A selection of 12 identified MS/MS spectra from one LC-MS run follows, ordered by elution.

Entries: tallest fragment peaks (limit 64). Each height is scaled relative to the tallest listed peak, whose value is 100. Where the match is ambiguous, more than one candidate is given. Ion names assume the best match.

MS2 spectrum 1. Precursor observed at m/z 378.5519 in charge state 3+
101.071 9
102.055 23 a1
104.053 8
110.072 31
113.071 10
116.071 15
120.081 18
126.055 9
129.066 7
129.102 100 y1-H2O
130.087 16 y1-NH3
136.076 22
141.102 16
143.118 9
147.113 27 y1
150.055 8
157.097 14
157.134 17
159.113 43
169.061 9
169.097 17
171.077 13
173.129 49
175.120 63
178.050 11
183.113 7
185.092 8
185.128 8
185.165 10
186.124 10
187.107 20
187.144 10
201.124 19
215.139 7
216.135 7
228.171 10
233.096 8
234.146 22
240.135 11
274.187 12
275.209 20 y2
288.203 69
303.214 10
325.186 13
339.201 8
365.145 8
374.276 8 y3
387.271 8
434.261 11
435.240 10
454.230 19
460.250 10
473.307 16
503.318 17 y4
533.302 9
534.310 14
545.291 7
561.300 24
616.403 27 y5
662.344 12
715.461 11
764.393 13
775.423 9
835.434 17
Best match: ESTTVLEVKK
How sure: 90%
Elemental formula: C49H88N12O18
Calculated monoisotopic mass: 1132.6340 Da
Precursor mass error: -0.1 ppm
Measured neutral mass: 1132.634 Da

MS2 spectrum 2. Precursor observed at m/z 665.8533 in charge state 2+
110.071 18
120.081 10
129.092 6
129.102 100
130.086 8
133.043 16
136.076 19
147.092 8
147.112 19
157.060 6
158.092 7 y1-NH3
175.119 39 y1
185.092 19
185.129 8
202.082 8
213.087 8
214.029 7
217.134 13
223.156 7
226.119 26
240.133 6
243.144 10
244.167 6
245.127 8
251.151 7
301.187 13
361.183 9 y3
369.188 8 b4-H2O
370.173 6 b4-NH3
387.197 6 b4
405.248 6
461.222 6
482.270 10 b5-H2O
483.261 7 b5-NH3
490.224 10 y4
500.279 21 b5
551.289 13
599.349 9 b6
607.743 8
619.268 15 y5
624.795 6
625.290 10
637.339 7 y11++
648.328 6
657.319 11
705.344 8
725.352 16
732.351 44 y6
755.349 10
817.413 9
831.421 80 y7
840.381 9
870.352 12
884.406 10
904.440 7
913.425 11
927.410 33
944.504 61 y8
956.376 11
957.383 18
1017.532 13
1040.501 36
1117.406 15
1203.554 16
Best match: GSNKLVLEEADR
How sure: 99%
Elemental formula: C55H95N17O21
Calculated monoisotopic mass: 1329.6888 Da
Precursor mass error: +2.4 ppm
Measured neutral mass: 1329.692 Da
Likely co-fragmented peptide: KYISDFSQTSR, 2+, precursor 666.33. Ions: b3 (405.248), y6 (725.352), y7 (840.381), y8 (927.410), y9 (1040.501), y10 (1203.554)

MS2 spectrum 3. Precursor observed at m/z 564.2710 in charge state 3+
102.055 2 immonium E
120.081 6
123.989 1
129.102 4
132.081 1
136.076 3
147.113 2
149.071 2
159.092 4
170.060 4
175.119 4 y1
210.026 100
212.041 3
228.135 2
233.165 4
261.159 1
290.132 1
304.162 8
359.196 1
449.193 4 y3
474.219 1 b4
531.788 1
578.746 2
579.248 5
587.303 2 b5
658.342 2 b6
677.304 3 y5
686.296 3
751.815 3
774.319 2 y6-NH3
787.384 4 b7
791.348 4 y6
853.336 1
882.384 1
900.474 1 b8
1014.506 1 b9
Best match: KESEIAELNLDNC[+57.0215]R
How sure: 90%
Elemental formula: C68H115N21O27S
Calculated monoisotopic mass: 1689.7992 Da
Precursor mass error: -4.7 ppm
Measured neutral mass: 1689.791 Da

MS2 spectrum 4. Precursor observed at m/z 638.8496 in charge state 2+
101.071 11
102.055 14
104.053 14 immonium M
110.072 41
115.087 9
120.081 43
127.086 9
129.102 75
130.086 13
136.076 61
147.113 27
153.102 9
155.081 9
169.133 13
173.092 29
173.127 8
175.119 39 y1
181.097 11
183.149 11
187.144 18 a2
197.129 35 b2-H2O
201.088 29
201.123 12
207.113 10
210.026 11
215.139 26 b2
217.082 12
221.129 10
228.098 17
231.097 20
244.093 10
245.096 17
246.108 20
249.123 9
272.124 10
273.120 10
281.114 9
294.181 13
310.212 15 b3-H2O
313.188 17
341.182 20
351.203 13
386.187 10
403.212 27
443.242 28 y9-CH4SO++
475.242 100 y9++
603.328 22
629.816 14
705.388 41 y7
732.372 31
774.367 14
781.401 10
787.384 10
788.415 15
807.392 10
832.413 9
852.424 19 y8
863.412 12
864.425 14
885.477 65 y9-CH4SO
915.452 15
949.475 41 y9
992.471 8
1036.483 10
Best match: ITIPM[+15.9949]GTTGTLR
How sure: 90%
Elemental formula: C54H97N15O18S
Calculated monoisotopic mass: 1275.6857 Da
Precursor mass error: -0.8 ppm
Measured neutral mass: 1275.685 Da

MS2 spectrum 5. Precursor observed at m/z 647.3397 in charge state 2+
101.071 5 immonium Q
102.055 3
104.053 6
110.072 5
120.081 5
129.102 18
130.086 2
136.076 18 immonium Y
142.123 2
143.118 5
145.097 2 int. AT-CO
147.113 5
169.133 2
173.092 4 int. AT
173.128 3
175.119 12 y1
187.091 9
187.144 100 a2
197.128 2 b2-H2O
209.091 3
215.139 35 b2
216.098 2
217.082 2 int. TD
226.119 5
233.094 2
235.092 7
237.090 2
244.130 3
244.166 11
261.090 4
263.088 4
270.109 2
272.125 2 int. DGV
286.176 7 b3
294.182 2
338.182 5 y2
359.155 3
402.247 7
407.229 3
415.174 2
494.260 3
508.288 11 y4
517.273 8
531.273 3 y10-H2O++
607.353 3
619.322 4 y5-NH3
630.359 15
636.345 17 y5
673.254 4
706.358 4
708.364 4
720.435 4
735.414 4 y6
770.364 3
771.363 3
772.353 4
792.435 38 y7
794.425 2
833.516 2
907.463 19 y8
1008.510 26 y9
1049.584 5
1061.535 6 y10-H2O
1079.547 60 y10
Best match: TIATDGVQGLYR
How sure: 99%
Elemental formula: C56H92N16O19
Calculated monoisotopic mass: 1292.6725 Da
Precursor mass error: -5.9 ppm
Measured neutral mass: 1292.665 Da

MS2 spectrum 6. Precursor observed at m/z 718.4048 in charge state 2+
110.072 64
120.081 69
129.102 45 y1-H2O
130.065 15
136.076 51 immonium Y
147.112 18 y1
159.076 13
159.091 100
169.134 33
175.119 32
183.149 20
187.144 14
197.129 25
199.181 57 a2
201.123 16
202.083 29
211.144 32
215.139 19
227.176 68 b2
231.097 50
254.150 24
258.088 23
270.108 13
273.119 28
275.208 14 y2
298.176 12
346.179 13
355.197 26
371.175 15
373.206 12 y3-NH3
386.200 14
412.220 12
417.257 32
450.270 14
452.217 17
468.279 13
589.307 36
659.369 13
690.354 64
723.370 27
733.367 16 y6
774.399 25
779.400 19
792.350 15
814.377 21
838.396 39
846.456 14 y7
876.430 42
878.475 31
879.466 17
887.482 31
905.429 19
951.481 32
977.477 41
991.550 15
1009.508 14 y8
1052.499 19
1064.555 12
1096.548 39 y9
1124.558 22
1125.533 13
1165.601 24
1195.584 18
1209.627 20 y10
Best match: ILISYIDDLDKK
How sure: 99%
Elemental formula: C66H110N14O21
Calculated monoisotopic mass: 1434.7970 Da
Precursor mass error: -1.4 ppm
Measured neutral mass: 1434.795 Da
Likely co-fragmented peptide: GTLTLIDTGIGM[+15.9949]TK, 2+, precursor 718.89. Ions: b2 (159.076), y4 (452.217), y7 (723.370), y8 (838.396), y9 (951.481)

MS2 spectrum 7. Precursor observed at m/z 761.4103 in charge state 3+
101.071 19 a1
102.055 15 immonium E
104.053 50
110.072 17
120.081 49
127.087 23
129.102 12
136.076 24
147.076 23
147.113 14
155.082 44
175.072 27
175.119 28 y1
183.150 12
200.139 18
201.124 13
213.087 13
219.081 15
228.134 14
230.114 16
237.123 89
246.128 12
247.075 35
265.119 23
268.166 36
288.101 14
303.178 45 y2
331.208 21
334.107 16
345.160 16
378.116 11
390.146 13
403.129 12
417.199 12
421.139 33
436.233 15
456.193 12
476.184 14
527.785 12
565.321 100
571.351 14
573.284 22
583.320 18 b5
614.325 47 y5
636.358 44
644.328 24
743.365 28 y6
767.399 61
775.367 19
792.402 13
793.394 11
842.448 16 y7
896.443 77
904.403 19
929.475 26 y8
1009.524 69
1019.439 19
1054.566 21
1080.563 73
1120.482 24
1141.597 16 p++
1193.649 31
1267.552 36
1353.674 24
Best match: QNNLIITSIDIQSVEPVDQR
How sure: 90%
Elemental formula: C97H164N28O35
Calculated monoisotopic mass: 2281.1914 Da
Precursor mass error: +7.7 ppm
Measured neutral mass: 2281.209 Da
Likely co-fragmented peptide: GPLLM[+15.9949]QDFVFTDEMAHFNR, 3+, precursor 762.02. Ions: b2 (155.082), b3 (268.166), y3 (436.233), y5 (644.328), y6 (775.367), y8 (1019.439), y9 (1120.482), y10 (1267.552)

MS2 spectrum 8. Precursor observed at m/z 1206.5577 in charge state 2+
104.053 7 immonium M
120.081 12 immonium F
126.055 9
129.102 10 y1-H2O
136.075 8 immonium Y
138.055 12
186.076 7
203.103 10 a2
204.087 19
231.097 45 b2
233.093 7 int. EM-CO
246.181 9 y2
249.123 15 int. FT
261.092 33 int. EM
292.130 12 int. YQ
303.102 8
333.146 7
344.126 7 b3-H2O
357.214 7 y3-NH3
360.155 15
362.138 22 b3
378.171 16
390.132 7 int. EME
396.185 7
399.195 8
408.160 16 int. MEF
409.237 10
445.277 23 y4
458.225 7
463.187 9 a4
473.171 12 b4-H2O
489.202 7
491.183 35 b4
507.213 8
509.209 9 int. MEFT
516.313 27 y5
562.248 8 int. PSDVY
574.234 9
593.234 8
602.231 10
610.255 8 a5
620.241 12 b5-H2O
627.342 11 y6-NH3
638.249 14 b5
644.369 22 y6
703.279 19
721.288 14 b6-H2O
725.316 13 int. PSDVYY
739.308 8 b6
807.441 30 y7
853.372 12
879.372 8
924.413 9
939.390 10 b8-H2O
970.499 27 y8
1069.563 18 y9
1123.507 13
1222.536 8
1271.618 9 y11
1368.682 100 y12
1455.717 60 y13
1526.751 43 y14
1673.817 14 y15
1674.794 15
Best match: TEMEFTFASPSDVYYQAAQVK
How sure: 99%
Elemental formula: C109H158N24O36S
Calculated monoisotopic mass: 2411.0991 Da
Precursor mass error: +0.7 ppm
Measured neutral mass: 2411.101 Da

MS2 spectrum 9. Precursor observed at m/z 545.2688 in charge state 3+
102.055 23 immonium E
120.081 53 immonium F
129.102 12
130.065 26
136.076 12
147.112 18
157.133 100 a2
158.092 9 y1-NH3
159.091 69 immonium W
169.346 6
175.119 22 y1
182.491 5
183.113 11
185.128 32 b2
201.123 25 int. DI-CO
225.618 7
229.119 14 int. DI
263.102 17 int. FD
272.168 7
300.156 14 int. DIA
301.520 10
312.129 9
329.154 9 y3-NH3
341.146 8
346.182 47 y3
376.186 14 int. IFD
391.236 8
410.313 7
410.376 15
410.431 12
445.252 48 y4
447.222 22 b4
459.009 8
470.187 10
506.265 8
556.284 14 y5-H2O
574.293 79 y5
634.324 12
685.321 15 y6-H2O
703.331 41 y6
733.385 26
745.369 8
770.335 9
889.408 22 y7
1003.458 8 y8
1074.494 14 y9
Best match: AIFDIANWEEVGNR
How sure: 99%
Elemental formula: C73H108N20O23
Calculated monoisotopic mass: 1632.7896 Da
Precursor mass error: -3.1 ppm
Measured neutral mass: 1632.785 Da

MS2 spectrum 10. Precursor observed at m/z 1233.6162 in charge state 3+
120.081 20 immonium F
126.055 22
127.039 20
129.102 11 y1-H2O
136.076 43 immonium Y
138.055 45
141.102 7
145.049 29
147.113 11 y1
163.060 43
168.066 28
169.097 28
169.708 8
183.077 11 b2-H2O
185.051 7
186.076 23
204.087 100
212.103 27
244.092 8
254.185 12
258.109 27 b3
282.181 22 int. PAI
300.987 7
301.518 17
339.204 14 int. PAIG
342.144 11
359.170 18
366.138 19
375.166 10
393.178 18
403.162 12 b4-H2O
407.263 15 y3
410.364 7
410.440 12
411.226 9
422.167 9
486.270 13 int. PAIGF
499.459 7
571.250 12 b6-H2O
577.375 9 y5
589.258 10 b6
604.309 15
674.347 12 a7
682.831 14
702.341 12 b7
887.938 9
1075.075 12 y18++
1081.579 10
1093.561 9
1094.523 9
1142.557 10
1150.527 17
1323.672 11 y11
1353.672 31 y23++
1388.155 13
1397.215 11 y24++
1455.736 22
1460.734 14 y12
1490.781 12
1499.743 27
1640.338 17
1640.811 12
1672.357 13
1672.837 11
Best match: EAGYPAIGFSPMNNTPILLHDHNEFLNEAVFLK
How sure: 90%
Elemental formula: C170H252N42O49S
Calculated monoisotopic mass: 3697.8239 Da
Precursor mass error: +0.8 ppm
Measured neutral mass: 3697.827 Da

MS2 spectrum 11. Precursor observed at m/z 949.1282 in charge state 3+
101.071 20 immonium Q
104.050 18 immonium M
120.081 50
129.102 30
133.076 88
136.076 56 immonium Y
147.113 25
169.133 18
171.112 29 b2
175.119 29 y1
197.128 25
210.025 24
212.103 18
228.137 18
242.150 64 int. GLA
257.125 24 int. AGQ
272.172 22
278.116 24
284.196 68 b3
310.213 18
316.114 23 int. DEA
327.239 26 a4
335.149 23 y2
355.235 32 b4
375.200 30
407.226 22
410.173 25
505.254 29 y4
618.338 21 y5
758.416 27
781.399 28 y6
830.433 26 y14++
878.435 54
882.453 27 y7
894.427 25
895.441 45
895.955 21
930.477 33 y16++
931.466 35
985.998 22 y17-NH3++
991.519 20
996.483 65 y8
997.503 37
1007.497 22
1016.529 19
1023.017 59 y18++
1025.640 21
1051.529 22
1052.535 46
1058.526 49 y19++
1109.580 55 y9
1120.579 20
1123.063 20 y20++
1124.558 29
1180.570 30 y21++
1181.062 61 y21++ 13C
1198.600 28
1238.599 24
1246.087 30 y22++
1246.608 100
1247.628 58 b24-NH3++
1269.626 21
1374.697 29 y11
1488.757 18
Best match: LGLAMDEAGQAETALQHLNTYLGIC[+57.0215]R
How sure: 90%
Elemental formula: C121H197N35O40S2
Calculated monoisotopic mass: 2844.3898 Da
Precursor mass error: -9.5 ppm
Measured neutral mass: 2844.363 Da

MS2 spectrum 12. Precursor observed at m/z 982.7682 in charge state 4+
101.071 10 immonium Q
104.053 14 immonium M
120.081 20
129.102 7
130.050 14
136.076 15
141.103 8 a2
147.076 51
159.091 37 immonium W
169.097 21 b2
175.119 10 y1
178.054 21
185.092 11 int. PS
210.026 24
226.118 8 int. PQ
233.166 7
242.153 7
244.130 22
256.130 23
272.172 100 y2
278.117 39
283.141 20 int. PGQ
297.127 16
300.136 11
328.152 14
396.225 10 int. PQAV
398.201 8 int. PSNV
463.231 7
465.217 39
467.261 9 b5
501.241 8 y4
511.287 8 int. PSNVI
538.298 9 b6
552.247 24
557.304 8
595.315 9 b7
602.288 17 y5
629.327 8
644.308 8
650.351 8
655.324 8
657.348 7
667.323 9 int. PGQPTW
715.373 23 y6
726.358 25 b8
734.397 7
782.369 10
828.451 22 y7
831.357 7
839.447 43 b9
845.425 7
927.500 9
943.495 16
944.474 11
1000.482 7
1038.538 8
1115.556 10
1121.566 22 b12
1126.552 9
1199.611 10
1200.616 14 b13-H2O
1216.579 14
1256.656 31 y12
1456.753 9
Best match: APQAVAGMLPGQPTWPSNVISQLQSIGGSQVIITNDPR
How sure: 90%
Elemental formula: C172H279N49O54S
Calculated monoisotopic mass: 3927.0313 Da
Precursor mass error: +3.2 ppm
Measured neutral mass: 3927.044 Da

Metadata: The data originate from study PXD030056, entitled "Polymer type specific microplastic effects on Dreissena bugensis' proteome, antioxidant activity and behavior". organism=Dreissena rostriformis bugensis. Experimental condition: material: digestive gland. Digestion was done with trypsin. MS used: Q Exactive HF-X.